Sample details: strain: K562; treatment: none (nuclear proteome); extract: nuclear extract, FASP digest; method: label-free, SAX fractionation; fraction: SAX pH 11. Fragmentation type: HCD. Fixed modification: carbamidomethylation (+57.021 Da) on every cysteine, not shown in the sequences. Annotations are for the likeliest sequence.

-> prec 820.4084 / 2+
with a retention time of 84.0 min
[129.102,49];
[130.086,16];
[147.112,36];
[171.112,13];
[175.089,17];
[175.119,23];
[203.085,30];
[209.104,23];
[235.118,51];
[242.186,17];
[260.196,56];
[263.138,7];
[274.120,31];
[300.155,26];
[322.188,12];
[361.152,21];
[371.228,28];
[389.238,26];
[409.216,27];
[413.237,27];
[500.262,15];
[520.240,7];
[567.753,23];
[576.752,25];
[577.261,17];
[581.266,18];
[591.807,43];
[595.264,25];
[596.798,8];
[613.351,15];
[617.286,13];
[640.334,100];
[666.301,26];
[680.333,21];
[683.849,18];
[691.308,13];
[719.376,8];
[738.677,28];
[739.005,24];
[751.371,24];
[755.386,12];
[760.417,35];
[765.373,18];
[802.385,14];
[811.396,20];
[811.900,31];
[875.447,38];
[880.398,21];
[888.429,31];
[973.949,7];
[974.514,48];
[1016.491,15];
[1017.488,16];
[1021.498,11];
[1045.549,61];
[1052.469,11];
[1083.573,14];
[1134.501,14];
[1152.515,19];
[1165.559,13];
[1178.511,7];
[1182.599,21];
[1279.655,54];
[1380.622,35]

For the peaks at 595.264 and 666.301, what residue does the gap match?
Subtraction gives 71.037, which matches the residue mass of alanine (A) (71.037).

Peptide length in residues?
It has 16 residues.

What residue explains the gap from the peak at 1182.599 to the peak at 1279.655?
A difference of 97.056 is observed; it matches proline (P), residue mass 97.053.

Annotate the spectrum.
{"147.112": "y1", "260.196": "y2", "389.238": "y3", "760.417": "y7", "875.447": "y8", "974.514": "y9", "1045.549": "y10", "1182.599": "y11", "591.807": "y11 2+", "1279.655": "y12", "640.334": "y12 2+", "683.849": "y13 2+", "719.376": "y14 2+", "203.085": "b2", "274.120": "b3", "361.152": "b4", "595.264": "b6", "666.301": "b7", "765.373": "b8", "880.398": "b9", "1152.515": "b12", "576.752": "b12 2+", "1380.622": "b14", "129.102": "y1-H2O", "130.086": "y1-NH3", "242.186": "y2-H2O", "371.228": "y3-H2O", "1134.501": "b12-H2O", "567.753": "b12-H2O 2+", "617.286": "b13-H2O 2+", "175.089": "a2", "811.396": "parent-H2O 2+", "811.900": "parent-NH3 2+", "171.112": "internal AV", "209.104": "internal HA", "235.118": "internal PH"}

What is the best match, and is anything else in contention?
MAASPHAVDGNTVELK
Match confidence: 0.99
Other candidates: none found

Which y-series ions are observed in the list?
y1, y2, y3, y7, y8, y9, y10, y11, y12, y13 and y14.

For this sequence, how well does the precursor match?
The error is -0.8 ppm, given a calculated m/z of 820.4091.

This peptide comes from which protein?
Heterogeneous nuclear ribonucleoprotein A0 (HNRNPA0, Q13151), residues 65 to 80.

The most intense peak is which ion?
mz=640.334; ion=y12 2+; description=the last 12 residues (PHAVDGNTVELK), charge 2+